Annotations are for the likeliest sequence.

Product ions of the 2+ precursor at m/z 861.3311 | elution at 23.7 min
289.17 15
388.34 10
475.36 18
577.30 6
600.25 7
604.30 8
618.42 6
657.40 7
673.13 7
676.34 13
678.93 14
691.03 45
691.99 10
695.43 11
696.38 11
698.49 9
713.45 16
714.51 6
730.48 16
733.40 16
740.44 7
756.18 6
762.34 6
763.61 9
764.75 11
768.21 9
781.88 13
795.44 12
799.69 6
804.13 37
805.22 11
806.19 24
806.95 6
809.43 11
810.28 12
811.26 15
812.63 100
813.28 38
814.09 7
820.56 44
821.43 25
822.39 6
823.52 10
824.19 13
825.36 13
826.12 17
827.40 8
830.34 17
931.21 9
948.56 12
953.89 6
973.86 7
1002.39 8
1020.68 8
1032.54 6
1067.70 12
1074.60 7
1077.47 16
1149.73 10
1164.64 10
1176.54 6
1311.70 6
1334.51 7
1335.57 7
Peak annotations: 289.17 is y3, 388.34 is y4, 475.36 is y5, 604.30 is y6, 733.40 is y7, 820.56 is y8, 948.56 is y9, 1077.47 is y10, 1164.64 is y11, 1311.70 is y12, 1334.51 is b11, 691.03 is y13-H3PO4(2+), 676.34 is b6-H3PO4, 756.18 is b6-H2O, 804.13 is b7-H3PO4, 1020.68 is b9-H3PO4, 1335.57 is b12-H3PO4, 812.63 is p-H3PO4(2+), 805.22 is b7-H3PO4 iso1, 821.43 is y8 iso1
Proposed sequence: GWS(ph)M(ox)SEQSEESVGGR 80%; GWSM(ox)S(ph)EQSEESVGGR 20%
Protein match: LIM domain and actin-binding protein 1 (LIMA1, Q9UHB6); Position in protein: 615-629; Protein's organism: Homo sapiens

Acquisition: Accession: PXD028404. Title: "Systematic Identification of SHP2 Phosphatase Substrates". The sample was obtained from Homo sapiens. Digestion: trypsin. Peptides were fragmented with CID and the spectra were recorded on LTQ Orbitrap Velos. Fragments were measured at unit resolution, so match them within 0.5 m/z.